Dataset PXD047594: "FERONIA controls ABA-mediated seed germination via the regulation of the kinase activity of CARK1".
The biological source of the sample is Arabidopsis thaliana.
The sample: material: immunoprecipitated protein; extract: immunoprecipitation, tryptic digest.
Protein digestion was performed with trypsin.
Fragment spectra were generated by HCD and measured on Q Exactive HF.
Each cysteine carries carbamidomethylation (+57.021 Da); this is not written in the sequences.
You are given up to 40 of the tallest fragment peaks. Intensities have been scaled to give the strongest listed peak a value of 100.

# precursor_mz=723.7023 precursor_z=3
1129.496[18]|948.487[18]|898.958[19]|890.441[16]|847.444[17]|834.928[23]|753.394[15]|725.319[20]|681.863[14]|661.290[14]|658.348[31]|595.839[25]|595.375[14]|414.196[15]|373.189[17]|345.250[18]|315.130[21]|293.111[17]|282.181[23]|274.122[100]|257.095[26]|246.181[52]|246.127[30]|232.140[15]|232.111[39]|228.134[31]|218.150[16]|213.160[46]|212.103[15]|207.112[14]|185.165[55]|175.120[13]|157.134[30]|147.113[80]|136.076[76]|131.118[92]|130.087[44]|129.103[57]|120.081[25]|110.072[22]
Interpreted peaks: 120.081 is immonium F | 129.103 is y(1)-H2O | 130.087 is y(1)-NH3 | 136.076 is immonium Y | 147.113 is y(1) | 185.165 is IV-CO internal | 212.103 is PN internal | 213.160 is IV internal | 228.134 is VQ internal | 246.127 is a(2) | 246.181 is y(2) | 274.122 is b(2) | 293.111 is YE internal | 345.250 is y(3) | 373.189 is b(3) | 595.839 is y(10)^2 | 753.394 is y(13)^2 | 834.928 is y(14)^2 | 890.441 is y(15)-NH3^2 | 898.958 is y(15)^2 | 948.487 is y(16)^2
Call: LCVQYEADFRPNMSIVVK
How sure: probable
Formula: C96H153N25O28S2 | Calculated mass: 2168.0758 Da | Backbone bonds with an ion: 8 of 17 | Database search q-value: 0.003 | Observed mass: 2168.085 Da | Stretches of unproven order: L1-C2, E6-D8, F9-I15